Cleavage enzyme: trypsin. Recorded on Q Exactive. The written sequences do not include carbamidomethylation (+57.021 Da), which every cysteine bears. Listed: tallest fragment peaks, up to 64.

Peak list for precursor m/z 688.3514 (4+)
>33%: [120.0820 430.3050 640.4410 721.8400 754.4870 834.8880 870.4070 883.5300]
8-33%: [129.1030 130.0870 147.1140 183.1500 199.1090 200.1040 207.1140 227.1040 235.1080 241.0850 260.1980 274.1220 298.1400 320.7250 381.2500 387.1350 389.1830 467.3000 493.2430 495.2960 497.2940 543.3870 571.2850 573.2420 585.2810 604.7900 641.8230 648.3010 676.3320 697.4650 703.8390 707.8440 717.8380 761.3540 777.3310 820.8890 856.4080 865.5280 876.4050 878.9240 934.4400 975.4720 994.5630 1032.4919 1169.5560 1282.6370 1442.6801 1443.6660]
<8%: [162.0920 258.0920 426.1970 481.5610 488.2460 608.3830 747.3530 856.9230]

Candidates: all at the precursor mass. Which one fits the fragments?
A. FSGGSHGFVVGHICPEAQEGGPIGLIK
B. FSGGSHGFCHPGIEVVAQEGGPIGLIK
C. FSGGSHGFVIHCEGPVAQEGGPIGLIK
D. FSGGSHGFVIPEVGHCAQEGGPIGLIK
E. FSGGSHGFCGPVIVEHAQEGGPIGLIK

The answer is A.

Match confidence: 0.99
Matched peaks: y8 at 754.4870, imm(F) at 120.0820, b16²⁺ at 834.8880, b14²⁺ at 721.8400, y9 at 883.5300, y4 at 430.3050, b17²⁺ at 870.4070, y6 at 640.4410, y7 at 697.4650, b12²⁺ at 585.2810, a2 at 207.1140, y6²⁺ at 320.7250, int PEA at 298.1400, int PE at 227.1040, y1 at 147.1140, b13 at 1282.6370, int CPE at 387.1350, y2 at 260.1980, y1-H2O at 129.1030, b18²⁺ at 934.4400, b12 at 1169.5560, b9 at 876.4050, y10-NH3 at 994.5630, y10-H2O²⁺ at 497.2940, b2 at 235.1080, b13²⁺ at 641.8230, y9-H2O at 865.5280, b10 at 975.4720, b14 at 1442.6801, int AQ at 200.1040, b11 at 1032.4919, y1-NH3 at 130.0870, int PIGL at 381.2500, y5 at 543.3870, b15-H2O²⁺ at 761.3540, b8 at 777.3310, b6 at 573.2420, int PE-CO at 199.1090, b3-H2O at 274.1220, int CP at 258.0920, b10²⁺ at 488.2460, b14³⁺ at 481.5610